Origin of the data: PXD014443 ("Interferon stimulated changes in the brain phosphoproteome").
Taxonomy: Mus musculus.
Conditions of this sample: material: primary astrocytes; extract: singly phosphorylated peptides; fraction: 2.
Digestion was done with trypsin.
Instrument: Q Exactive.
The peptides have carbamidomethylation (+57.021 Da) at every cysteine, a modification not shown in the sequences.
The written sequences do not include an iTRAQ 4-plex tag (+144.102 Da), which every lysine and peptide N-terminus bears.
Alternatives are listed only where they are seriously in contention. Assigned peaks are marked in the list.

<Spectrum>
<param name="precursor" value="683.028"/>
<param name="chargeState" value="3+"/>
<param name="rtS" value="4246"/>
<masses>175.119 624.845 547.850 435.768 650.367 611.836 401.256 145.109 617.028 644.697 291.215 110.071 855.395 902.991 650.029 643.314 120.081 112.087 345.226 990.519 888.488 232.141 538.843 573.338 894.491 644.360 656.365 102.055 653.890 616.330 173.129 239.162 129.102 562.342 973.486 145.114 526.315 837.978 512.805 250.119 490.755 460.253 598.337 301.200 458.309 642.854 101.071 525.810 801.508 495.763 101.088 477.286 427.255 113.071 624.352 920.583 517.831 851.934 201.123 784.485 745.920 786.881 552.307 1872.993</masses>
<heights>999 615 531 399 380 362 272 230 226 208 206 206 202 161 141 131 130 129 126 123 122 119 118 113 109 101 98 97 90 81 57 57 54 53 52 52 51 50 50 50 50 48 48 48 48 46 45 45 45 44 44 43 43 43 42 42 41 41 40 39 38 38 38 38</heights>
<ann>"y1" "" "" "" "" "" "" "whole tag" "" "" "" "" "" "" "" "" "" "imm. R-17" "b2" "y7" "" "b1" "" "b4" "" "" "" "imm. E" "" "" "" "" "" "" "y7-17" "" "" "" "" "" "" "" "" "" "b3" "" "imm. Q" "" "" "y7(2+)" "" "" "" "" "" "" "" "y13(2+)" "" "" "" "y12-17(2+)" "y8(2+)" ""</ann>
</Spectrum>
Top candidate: SLLDQENLNNNNSKR
P(correct): 0.99
Runners-up: nothing close
Modifications: only the fixed ones
Monoisotopic mass: 2046.0698 Da
Bond coverage: 7 of 14
Protein match: Protein phosphatase Slingshot homolog 1 (Ssh1, Q76I79)
Protein positions: 613-627
Protein's organism: Mus musculus
Observed mass: 2046.062 Da
Stretches of unproven order: Q5-N7, N9-K14